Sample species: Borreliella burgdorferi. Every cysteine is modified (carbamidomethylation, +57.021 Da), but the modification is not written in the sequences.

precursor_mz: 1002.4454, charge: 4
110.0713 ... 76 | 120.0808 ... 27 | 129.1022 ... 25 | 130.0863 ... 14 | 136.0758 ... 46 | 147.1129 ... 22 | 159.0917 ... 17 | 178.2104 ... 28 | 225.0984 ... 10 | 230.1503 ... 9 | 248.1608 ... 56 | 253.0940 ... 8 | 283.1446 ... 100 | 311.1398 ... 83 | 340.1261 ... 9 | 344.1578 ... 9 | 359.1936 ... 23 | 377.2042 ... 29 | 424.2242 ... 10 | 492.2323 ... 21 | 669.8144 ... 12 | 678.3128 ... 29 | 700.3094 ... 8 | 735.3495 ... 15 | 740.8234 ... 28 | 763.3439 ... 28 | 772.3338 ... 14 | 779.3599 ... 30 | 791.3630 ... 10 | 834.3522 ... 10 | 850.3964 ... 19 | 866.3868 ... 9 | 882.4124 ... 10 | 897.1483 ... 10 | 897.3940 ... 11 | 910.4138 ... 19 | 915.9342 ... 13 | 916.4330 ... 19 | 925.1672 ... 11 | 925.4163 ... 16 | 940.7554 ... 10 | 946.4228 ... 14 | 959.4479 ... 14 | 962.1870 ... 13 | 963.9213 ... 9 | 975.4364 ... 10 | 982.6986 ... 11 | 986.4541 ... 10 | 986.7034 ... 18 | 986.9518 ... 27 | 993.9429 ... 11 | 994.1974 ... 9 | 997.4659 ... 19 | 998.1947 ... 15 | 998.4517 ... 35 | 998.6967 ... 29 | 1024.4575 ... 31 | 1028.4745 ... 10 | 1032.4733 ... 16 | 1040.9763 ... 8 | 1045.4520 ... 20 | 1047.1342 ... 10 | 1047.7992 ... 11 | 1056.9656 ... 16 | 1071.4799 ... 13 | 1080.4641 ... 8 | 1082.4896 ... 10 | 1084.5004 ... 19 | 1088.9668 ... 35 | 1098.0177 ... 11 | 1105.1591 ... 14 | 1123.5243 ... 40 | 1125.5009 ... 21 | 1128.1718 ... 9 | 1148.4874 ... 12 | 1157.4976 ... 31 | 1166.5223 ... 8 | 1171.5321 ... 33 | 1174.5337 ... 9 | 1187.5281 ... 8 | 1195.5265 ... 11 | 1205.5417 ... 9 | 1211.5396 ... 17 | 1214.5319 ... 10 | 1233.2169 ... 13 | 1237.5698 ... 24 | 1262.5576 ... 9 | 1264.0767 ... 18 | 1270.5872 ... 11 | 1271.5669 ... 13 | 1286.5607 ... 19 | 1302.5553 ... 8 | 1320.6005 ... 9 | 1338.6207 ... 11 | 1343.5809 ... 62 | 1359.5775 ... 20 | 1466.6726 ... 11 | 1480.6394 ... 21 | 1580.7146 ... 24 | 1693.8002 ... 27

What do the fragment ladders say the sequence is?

From precursor m/z 1002.4454 and charge 4+, the neutral mass comes to 4005.752 Da.

y series, C-terminal residue first, counted from water plus a proton (19.018):
y1 147.1129: +128.0951 = K
y2 248.1608: +101.0479 = T
y3 377.2042: +129.0434 = E
y4 492.2323: +115.0281 = D
y5 678.3128: +186.0805 = W
y6 779.3599: +101.0471 = T
y7 850.3964: +71.0365 = A
y8 997.4659: +147.0695 = F
y9 1084.5004: +87.0345 = S
y10 1171.5321: +87.0317 = S
y11 1286.5607: +115.0286 = D
y12 1343.5809: +57.0202 = G
y13 1480.6394: +137.0585 = H
Last y ion to whole peptide (MH+): 2526.12 = an unresolved gap

b series, read from the N-terminus, starting from a proton (1.007):
b2 311.1398: +310.1325 = a gap, perhaps F + Y
b3 424.2242: +113.0844 = L/I
b? 763.3439: +339.1197 = an unresolved gap
b? 910.4138: +147.0699 = F
b? 1024.4575: +114.0437 = N
b? 1123.5243: +99.0668 = V
b? 1237.5698: +114.0455 = N
b? 1338.6207: +101.0509 = T
b? 1466.6726: +128.0519 = Q
b? 1580.7146: +114.0420 = N
b? 1693.8002: +113.0856 = L/I

Joining the ladders at b 1693.8002 and y 1480.6394: 833.33 = an unresolved gap

That gives [310.1325]L[339.1197]FNVNTQNL[833.33]HGDSSFATWDETK; these steps do not settle the rest. L is written for L/I.

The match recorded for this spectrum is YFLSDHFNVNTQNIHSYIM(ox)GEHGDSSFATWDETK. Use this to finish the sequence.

YF weighs 310.132, for the gap of 310.1325.
SDH weighs 339.118, for the gap of 339.1197.
HSYIM(ox)GE weighs 833.338, for the gap of 833.33.
Calculated mass 4005.754 Da; observed 4005.752 Da.

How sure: 0.99
Peak assignments: imm(H) at 110.0713 | imm(F) at 120.0808 | y1-H2O at 129.1022 | y1-NH3 at 130.0863 | imm(Y) at 136.0758 | y1 at 147.1129 | imm(W) at 159.0917 | internal HS at 225.0984 | y2-H2O at 230.1503 | y2 at 248.1608 | internal DH at 253.0940 | a2 at 283.1446 | b2 at 311.1398 | internal SDH at 340.1261 | internal NTQ at 344.1578 | y3-H2O at 359.1936 | y3 at 377.2042 | b3 at 424.2242 | y4 at 492.2323 | b11++ at 669.8144 | y5 at 678.3128 | a6 at 735.3495 | y13++ at 740.8234 | b6 at 763.3439 | y6 at 779.3599 | y7 at 850.3964 | a7 at 882.4124 | b7 at 910.4138 | b15++ at 915.9342 | b15++ M+1 at 916.4330 | b16++ at 959.4479 | y17++ at 963.9213 | parent-CH4SO++++ at 986.4541 | parent-CH4SO++++ M+1 at 986.7034 | parent-CH4SO++++ M+2 at 986.9518 | y8 at 997.4659 | parent-NH3++++ at 998.1947 | parent-NH3++++ M+1 at 998.4517 | parent-NH3++++ M+2 at 998.6967 | b8 at 1024.4575 | b17-NH3++ at 1032.4733 | b17++ at 1040.9763 | y18++ at 1045.4520 | y19-CH4SO++ at 1056.9656 | y9 at 1084.5004 | y19++ at 1088.9668 | b9 at 1123.5243 | y20-CH4SO++ at 1125.5009 | y20-H2O++ at 1148.4874 | y20++ at 1157.4976 | y10 at 1171.5321 | b10 at 1237.5698 | b21++ at 1264.0767 | y11 at 1286.5607 | b11-H2O at 1320.6005 | b11 at 1338.6207 | y12 at 1343.5809 | b12 at 1466.6726 | y13 at 1480.6394 | b13 at 1580.7146 | b14 at 1693.8002